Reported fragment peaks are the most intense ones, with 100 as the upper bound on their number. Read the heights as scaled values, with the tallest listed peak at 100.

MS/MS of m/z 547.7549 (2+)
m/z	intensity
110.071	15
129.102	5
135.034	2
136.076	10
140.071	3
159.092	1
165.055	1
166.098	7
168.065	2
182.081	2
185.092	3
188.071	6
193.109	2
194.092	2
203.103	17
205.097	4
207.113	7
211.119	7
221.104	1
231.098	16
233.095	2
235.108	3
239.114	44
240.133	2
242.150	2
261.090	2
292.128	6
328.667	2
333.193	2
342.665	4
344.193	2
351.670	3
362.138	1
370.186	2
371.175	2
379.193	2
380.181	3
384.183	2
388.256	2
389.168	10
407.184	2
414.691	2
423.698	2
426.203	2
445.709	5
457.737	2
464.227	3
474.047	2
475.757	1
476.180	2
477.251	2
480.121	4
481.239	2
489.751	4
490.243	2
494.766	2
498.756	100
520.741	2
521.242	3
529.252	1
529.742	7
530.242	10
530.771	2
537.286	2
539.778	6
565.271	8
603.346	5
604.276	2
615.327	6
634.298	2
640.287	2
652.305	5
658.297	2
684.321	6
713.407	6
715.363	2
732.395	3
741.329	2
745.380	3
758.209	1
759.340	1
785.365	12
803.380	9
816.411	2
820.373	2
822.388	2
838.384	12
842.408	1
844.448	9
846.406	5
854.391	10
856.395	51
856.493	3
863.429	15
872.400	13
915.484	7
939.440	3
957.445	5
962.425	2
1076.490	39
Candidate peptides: {"HTPTGAHTSW": "99%"}
Formula: C48H67N15O15
Intensity explained: 36%
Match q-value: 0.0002
Source protein: Protein FAM149A (FAM149A, A5PLN7)
Taxon: Homo sapiens
Observed mass: 1093.495 Da
Residues whose order the peaks leave open: G5-A6
Annotation:
110.071 Imm-H
159.092 Imm-W
205.097 y1
211.119 a2
221.104 b2-H2O
239.114 b2
292.128 y2
342.665 b7-H2O^2+
351.670 b7^2+
371.175 y7-H2O^2+
445.709 b9^2+
464.227 int PTGAH
530.242 y4
565.271 b6
640.287 y6-H2O
658.297 y6
684.321 b7-H2O
741.329 y7-H2O
759.340 y7
785.365 b8-H2O
803.380 b8
838.384 y8-H2O
856.395 y8
872.400 b9-H2O
939.440 y9-H2O
957.445 y9

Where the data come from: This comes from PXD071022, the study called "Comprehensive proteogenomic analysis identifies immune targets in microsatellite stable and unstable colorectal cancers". Material from Homo sapiens was analysed. The sample: material: primary tumor tissue (large intestine); clinical group: colorectal adenocarcinoma; extract: HLA class I peptides (W6/32 immunoprecipitation). Proteolytic digestion was not part of the sample preparation. The instrument in this experiment was Orbitrap Ascend.